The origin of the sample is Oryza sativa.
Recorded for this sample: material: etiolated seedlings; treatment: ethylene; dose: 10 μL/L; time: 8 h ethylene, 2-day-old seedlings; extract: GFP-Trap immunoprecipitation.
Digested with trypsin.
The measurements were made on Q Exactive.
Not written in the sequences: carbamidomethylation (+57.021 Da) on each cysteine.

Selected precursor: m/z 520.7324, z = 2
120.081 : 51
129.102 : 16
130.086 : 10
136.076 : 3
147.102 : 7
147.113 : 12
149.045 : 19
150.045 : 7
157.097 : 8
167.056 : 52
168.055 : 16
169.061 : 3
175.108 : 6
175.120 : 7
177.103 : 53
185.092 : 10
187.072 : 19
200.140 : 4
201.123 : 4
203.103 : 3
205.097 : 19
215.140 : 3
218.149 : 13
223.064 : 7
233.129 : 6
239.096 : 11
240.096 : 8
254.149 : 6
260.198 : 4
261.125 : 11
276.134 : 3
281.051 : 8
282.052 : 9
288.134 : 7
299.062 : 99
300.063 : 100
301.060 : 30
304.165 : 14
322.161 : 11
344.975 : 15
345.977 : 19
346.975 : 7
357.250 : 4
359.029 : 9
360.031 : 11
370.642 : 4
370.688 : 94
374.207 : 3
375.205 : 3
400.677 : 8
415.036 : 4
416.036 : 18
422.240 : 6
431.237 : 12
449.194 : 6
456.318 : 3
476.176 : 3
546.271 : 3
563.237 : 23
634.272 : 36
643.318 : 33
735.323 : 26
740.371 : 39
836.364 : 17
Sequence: GFTTANCNR (confidence 99%)
PTMs: only the fixed ones
Precursor error: -0.3 ppm
Bond coverage: 6 of 8
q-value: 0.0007
Protein's organism: Oryza sativa
Assignments: 120.08 (imm F), 175.12 (y1), 177.10 (a2), 205.10 (b2), 288.13 (b3-18), 449.19 (y3), 563.24 (y4), 634.27 (y5), 735.32 (y6), 836.36 (y7)